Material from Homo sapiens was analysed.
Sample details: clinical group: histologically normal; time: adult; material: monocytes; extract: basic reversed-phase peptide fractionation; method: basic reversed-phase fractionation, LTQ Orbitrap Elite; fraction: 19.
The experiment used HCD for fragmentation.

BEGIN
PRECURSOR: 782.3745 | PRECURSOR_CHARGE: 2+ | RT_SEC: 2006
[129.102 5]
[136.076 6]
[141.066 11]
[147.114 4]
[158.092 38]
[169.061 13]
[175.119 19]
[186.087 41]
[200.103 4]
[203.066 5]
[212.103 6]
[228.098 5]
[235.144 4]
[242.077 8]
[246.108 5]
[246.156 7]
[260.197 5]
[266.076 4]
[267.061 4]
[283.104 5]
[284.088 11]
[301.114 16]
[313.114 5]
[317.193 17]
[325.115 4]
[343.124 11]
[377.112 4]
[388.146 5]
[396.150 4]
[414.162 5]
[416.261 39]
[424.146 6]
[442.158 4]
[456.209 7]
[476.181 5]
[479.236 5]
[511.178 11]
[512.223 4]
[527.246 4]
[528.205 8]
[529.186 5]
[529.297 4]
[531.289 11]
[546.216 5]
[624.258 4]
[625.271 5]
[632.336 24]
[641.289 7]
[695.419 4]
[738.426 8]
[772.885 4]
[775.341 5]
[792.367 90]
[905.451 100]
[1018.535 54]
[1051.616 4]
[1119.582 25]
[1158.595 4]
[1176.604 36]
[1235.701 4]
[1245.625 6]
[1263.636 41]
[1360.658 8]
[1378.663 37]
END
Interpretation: NADSGTLLC[Carbamidomethyl]TDVAAR (0.99)
Modified residues: carbamidomethylation on C9 | Mass error: -0.9 ppm | Share of listed intensity explained: 81% | Protein match: ATP-dependent RNA helicase DDX18 (DDX18, Q9NVP1) | Protein positions: 473-487
Fragment matches:
y1 175.12
y2 246.16
y3 317.19
y4 416.26
y5 531.29
y6 632.34
y7 792.37
y8 905.45
y9 1018.54
y10 1119.58
y11 1176.60
y12 1263.64
y13 1378.66
b2 186.09
b3 301.11
b4 388.15
b6 546.22
y7-NH3 775.34
y11-H2O 1158.60
y12-H2O 1245.63
y13-H2O 1360.66
b2-NH3 169.06
b3-H2O 283.10
b3-NH3 284.09
b6-H2O 528.21
b6-NH3 529.19
b7-H2O 641.29
a2 158.09
int DS 203.07
int SGT-H2O 228.10
int SGT 246.11
int C[Carbamidomethyl]TD 377.11
int C[Carbamidomethyl]TDV 476.18